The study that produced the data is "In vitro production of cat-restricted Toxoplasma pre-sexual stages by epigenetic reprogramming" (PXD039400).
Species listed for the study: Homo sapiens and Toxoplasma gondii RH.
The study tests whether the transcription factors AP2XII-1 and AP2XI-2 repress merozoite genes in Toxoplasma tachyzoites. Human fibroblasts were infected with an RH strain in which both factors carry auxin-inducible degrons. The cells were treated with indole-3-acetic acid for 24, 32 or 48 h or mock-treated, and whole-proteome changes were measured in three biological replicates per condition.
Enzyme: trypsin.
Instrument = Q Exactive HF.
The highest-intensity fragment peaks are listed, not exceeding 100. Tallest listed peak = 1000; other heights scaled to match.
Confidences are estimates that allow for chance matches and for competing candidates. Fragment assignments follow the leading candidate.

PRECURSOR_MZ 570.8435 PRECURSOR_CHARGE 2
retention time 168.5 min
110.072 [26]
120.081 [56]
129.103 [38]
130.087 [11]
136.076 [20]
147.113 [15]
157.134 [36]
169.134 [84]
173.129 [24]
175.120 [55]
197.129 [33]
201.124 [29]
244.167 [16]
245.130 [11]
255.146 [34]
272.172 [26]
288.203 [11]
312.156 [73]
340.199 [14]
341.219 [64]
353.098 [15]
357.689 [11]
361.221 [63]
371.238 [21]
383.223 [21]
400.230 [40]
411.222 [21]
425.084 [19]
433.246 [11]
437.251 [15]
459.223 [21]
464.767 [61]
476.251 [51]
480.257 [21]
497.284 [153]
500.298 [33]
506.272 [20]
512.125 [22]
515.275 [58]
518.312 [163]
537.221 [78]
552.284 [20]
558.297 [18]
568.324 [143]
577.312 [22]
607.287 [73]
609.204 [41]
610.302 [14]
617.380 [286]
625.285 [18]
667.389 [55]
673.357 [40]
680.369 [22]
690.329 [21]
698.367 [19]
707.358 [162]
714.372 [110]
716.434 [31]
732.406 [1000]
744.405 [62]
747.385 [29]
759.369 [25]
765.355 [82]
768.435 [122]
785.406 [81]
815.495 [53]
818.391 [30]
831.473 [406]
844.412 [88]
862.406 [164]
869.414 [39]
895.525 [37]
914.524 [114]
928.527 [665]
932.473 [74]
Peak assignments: y1 at 175.120, y2 at 272.172, y3 at 371.238, y4 at 518.312, y5 at 617.380, y6 at 732.406, y7 at 831.473, y8 at 928.527, y8²⁺ at 464.767, y2-NH3 at 255.146, y4-H2O at 500.298, int(VP-CO) at 169.134, int(VP) at 197.129, int(PVD) at 312.156, int(VPVD) at 411.222, int(PVDVF) at 558.297, immonium F at 120.081
Match: LVPVDVFVPR, firm
Modifications: none; Error: +1.9 ppm; Matched intensity: 53%; Cleavages seen: 8 of 9; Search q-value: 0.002; From protein: Alveolin domain containing intermediate filament IMC7 (BN1205_052950, B9PYT6); Residues the ladder does not order: L1-V2